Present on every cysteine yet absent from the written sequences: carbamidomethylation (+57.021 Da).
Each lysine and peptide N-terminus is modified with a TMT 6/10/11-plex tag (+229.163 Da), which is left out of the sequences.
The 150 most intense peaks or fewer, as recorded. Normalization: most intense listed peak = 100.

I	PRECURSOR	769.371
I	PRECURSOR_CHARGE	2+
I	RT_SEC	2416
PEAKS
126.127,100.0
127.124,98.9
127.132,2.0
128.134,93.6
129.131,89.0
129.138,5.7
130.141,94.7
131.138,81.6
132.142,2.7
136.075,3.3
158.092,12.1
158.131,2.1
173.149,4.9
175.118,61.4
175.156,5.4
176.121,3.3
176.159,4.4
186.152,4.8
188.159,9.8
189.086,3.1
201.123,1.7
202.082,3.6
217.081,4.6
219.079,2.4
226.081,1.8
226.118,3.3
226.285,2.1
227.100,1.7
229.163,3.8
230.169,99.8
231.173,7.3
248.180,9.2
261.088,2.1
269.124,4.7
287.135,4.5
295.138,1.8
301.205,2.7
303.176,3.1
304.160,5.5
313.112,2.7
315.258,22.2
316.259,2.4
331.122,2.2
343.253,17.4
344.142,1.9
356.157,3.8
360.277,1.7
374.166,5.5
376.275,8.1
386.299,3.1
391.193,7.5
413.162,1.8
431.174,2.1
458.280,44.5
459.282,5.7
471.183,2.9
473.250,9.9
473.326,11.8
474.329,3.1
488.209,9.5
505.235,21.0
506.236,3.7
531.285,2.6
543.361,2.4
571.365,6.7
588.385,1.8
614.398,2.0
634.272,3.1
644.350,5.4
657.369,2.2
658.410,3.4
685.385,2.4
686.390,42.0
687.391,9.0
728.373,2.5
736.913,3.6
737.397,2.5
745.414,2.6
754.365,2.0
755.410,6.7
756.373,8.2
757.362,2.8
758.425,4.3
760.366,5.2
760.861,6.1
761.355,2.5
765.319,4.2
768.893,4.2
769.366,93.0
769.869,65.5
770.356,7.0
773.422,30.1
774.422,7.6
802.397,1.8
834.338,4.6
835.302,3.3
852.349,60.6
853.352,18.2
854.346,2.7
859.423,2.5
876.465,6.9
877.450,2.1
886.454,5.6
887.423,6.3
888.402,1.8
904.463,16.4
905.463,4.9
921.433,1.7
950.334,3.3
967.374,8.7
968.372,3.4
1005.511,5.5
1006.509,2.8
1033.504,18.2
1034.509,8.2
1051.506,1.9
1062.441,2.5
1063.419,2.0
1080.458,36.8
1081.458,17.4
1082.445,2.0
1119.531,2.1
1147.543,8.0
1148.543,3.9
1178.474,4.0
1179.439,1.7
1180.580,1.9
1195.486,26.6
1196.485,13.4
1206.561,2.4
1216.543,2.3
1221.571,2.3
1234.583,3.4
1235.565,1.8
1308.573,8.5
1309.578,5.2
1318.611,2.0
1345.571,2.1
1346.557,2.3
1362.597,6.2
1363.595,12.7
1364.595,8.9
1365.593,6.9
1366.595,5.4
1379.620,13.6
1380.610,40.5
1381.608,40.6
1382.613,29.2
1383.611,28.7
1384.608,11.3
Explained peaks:
| m/z | ion |
|---|---|
| 175.12 | y1 |
| 304.16 | y2 |
| 391.19 | y3 |
| 505.24 | y4 |
| 634.27 | y5 |
| 765.32 | y6 |
| 852.35 | y7 |
| 967.37 | y8 |
| 1080.46 | y9 |
| 1195.49 | y10 |
| 343.25 | b1 |
| 458.28 | b2 |
| 571.37 | b3 |
| 686.39 | b4 |
| 773.42 | b5 |
| 904.46 | b6 |
| 1033.50 | b7 |
| 1147.54 | b8 |
| 1234.58 | b9 |
| 158.09 | y1-NH3 |
| 287.14 | y2-NH3 |
| 374.17 | y3-NH3 |
| 488.21 | y4-NH3 |
| 834.34 | y7-H2O |
| 1062.44 | y9-H2O |
| 755.41 | b5-H2O |
| 886.45 | b6-H2O |
| 315.26 | a1 |
| 876.47 | a6 |
| 1005.51 | a7 |
| 760.37 | p-H2O(2+) |
| 760.86 | p-NH3(2+) |
| 769.37 | p(2+) |
| 189.09 | internal-SE-CO |
| 202.08 | internal-NS |
| 217.08 | internal-SE |
| 219.08 | internal-SM |
| 261.09 | internal-ME |
| 313.11 | internal-ENS-H2O |
| 331.12 | internal-ENS |
| 344.14 | internal-DLD |
| 431.17 | internal-DLDS |
| 230.17 | intact tag |
| 126.13 | reporter ion |
| 127.12 | reporter ion |
| 127.13 | reporter ion |
| 128.13 | reporter ion |
| 129.13 | reporter ion |
| 129.14 | reporter ion |
| 130.14 | reporter ion |
| 131.14 | reporter ion |
| 132.14 | reporter ion iso1 |
| 176.12 | y1 iso1 |
| 231.17 | intact tag iso1 |
| 316.26 | a1 iso1 |
| 459.28 | b2 iso1 |
| 506.24 | y4 iso1 |
| 687.39 | b4 iso1 |
| 769.87 | p(2+) iso1 |
| 774.42 | b5 iso1 |
| 853.35 | y7 iso1 |
| 905.46 | b6 iso1 |
| 968.37 | y8 iso1 |
| 1006.51 | a7 iso1 |
| 1034.51 | b7 iso1 |
| 1081.46 | y9 iso1 |
| 1148.54 | b8 iso1 |
| 1196.49 | y10 iso1 |
Leading candidate: IDLDSMENSER
Assignment confidence: firm, 99%
Modifications: only the fixed ones
Theoretical neutral mass: 1536.7293 Da
Share of listed intensity explained: 76%
Bonds covered: 10 of 10
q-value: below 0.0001
Organism: Homo sapiens
Residues whose order the peaks leave open: none

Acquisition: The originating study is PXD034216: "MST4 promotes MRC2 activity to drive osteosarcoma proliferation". Source species: Homo sapiens. Sample conditions: strain: SaOS-2; material: osteosarcoma cells; tmt mix: MST4 overexpression and empty vector control, three replicates each. Digestion of the proteins employed trypsin. The measurements used Orbitrap Fusion as the mass spectrometer and HCD for fragmentation.